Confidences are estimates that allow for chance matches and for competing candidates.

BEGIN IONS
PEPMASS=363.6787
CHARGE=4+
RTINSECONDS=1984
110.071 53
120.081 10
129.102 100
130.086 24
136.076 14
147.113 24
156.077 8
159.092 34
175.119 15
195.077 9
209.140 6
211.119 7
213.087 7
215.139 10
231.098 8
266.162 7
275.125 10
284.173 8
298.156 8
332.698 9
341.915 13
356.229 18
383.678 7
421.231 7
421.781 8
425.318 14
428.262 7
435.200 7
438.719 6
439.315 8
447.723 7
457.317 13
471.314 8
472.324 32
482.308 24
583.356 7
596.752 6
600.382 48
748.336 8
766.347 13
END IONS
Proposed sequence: LEEWKTEDHHK
Confidence: 0.99
Close rivals: none found
Molecular formula: C64H94N18O21
Mass error: +1.1 ppm
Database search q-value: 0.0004
Precursor neutral mass: 1450.686 Da
Identified fragments: H immonium at 110.071; y1-H2O at 129.102; y1-NH3 at 130.086; y1 at 147.113; W immonium at 159.092; y3^2 at 211.119; a2 at 215.139; y2-H2O at 266.162; y2 at 284.173; y6^2 at 383.678; y3 at 421.231; y7-H2O^2 at 438.719; y7^2 at 447.723; y6-H2O at 748.336; y6 at 766.347

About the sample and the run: The digestion used trypsin. Fragmentation: HCD; instrument: Orbitrap Exploris 480.